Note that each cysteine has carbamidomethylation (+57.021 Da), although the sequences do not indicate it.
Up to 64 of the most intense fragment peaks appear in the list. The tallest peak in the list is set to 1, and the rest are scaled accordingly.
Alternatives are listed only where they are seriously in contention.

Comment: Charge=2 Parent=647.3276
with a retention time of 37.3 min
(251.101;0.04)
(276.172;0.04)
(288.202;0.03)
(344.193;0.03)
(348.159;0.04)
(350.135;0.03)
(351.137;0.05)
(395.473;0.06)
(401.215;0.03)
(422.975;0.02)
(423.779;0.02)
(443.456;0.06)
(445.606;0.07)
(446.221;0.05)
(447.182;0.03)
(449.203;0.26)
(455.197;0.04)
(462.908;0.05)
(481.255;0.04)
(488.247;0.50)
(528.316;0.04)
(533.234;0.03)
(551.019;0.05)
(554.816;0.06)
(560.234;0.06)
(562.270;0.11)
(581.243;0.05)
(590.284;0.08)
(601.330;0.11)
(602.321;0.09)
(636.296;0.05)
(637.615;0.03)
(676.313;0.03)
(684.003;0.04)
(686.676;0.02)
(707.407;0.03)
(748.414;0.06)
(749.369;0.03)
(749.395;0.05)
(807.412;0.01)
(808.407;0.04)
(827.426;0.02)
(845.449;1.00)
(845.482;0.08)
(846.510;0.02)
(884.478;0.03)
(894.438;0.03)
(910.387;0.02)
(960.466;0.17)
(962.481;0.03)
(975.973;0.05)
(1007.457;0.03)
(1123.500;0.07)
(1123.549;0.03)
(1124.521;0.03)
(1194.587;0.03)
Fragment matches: 401.215 (y(3)), 488.247 (y(4)), 601.330 (y(5)), 748.414 (y(6)), 845.449 (y(7)), 960.466 (y(8)), 1123.549 (y(9)), 562.270 (y(9)^2), 1194.587 (y(10)), 449.203 (b(4)), 827.426 (y(7)-H2O), 350.135 (internal AYD)
ID: VAYDPFLSPER
Confidence: very strong, 99%
Calculated monoisotopic mass: 1292.6401 Da
Share of listed intensity explained: 56%
Backbone bonds with an ion: 8 of 10
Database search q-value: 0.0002
Termini: one end was not made by the enzyme
Order not shown by the fragments: P9-R11

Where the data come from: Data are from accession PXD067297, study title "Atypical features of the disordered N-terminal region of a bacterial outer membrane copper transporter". Sample source (organism): Caulobacter vibrioides NA1000. Recorded for this sample: strain: NA1000; medium: PYE. For digestion, trypsin was used. The instrument in this experiment was timsTOF Pro.